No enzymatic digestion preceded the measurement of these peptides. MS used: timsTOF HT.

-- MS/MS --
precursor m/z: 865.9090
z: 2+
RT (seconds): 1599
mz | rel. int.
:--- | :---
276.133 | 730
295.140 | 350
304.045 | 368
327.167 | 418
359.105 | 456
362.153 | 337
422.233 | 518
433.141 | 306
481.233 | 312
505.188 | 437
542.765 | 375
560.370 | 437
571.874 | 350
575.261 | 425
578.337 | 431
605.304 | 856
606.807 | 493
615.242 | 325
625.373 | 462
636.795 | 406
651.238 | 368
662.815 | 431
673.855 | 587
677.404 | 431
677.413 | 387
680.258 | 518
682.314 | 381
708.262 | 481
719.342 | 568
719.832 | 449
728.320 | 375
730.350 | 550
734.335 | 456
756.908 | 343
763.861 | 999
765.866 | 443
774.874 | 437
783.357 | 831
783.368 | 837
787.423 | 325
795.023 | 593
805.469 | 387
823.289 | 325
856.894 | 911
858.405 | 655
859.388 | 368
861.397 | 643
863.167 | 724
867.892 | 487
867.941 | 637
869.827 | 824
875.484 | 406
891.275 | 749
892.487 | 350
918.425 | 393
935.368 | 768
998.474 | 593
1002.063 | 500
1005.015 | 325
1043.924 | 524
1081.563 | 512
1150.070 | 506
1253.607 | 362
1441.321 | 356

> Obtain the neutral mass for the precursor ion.
From (m/z − 1.00728) × 2 we get 1729.803 Da.

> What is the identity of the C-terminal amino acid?
F, that is, phenylalanine.

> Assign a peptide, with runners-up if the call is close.
GFAMDEGMSQVRKQF [firm]

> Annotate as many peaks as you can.
276.133 is b3, 422.233 is y3, 578.337 is y4, 605.304 is y10++, 651.238 is b6, 662.815 is y11++, 677.413 is y5, 708.262 is b7, 719.342 is b13++, 719.832 is y12-NH3++, 763.861 is y13++, 783.368 is b14++, 805.469 is y6, 856.894 is parent-H2O++, 875.484 is y7-NH3, 892.487 is y7

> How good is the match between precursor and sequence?
Using the theoretical m/z of 865.9031, one obtains an error of +6.8 ppm.

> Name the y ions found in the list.
y3, y4, y5, y6, y7, y10, y11 and y13.

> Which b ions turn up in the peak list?
b3, b6, b7, b13 and b14.

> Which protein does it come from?
Svs2 protein (Semg1, Q3B802), residues 284 to 298 (not unique: other genes encoding it, 1).